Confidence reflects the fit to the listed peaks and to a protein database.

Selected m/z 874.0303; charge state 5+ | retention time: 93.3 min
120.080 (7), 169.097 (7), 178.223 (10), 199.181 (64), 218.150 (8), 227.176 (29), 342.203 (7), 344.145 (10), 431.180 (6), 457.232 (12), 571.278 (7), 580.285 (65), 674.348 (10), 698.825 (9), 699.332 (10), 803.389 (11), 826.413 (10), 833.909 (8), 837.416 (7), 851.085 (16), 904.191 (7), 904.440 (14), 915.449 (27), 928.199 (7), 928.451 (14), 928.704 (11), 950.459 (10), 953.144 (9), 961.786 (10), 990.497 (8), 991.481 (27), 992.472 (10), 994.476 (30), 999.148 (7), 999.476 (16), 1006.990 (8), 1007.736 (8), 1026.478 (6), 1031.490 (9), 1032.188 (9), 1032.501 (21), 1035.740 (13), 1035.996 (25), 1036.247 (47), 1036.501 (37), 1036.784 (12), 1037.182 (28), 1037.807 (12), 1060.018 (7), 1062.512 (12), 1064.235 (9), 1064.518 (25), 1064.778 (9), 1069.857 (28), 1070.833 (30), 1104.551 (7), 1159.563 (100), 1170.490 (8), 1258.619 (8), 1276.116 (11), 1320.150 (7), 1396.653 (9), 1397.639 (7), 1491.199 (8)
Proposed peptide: ILDDLSPHDQFDLISFSSEATTWKPLLVPASTENVNEAK + a calcium ion in place of two protons (+37.947 Da) (site open)
P(correct): 40%
Precursor neutral mass: 4365.115 Da
What each peak is: 218.150: y2 +AK | 674.348: y6 | 803.389: y7 +E | 904.440: y8 +T | 991.481: y9 +S | 1062.512: y10 +A | 1159.563: y11 +P | 580.285: y11(2+) | 1258.619: y12 +V | 837.416: y23(3+) | 915.449: y25(3+) +SF | 953.144: y26(3+) +I | 227.176: b2 +IL | 342.203: b3 +D | 457.232: b4 +D | 1396.653: b12 | 698.825: b12(2+) | 999.148: b26(3+) | 1069.857: b28(3+) +LV | 571.278: y11-18(2+) | 1320.150: y24-18(2+) | 1006.990: b18-18(2+) | 199.181: a2 | 169.097: internal PA | 344.145: internal LDD | 431.180: internal DDLS | 120.080: immonium F | 699.332: b12(2+) 13C | 999.476: b26(3+) 13C

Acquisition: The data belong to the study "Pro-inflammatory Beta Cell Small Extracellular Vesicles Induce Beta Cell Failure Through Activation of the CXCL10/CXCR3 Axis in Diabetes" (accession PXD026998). Species sampled: Mus musculus. Experimental condition: strain: MIN6; material: small extracellular vesicles from beta cells. Cleaved with trypsin. Instrument: Orbitrap Fusion Lumos (fragmentation by HCD).